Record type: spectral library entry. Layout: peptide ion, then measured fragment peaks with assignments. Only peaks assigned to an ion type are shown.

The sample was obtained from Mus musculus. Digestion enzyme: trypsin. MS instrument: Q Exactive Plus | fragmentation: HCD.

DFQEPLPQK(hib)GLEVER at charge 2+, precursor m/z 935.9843
-----
    pico 101.071 intens. 213 [immonium Q]
    pico 120.081 intens. 65 [immonium F]
    pico 175.120 intens. 110 [y1]
    pico 183.150 intens. 112 [int PL-CO]
    pico 211.145 intens. 48 [int PL]
    pico 226.120 intens. 87 [int PQ]
    pico 230.115 intens. 60 [int QE-CO]
    pico 235.108 intens. 481 [a2]
    pico 240.100 intens. 61 [int QE-H2O]
    pico 258.109 intens. 237 [int QE]
    pico 263.103 intens. 189 [b2]
    pico 276.135 intens. 40 [int FQ]
    pico 304.163 intens. 40 [y2]
    pico 355.163 intens. 54 [int QEP]
    pico 391.163 intens. 172 [b3]
    pico 403.230 intens. 77 [y3]
    pico 440.251 intens. 73 [int PQK(hib)]
    pico 520.206 intens. 114 [b4]
    pico 532.272 intens. 65 [y4]
    pico 571.317 intens. 360 [y9²⁺]
    pico 702.381 intens. 215 [y6]
    pico 739.400 intens. 41 [int PQK(hib)GLE]
    pico 916.512 intens. 187 [y7]
    pico 1044.578 intens. 61 [y8]
    pico 1124.600 intens. 47 [y9-NH3]
    pico 1141.624 intens. 1000 [y9]
    pico 1254.700 intens. 62 [y10]
    pico 1351.761 intens. 867 [y11]
    pico 1480.801 intens. 80 [y12]
    pico 1481.799 intens. 80 [y12 M+1]
-----
Reliability: 0.90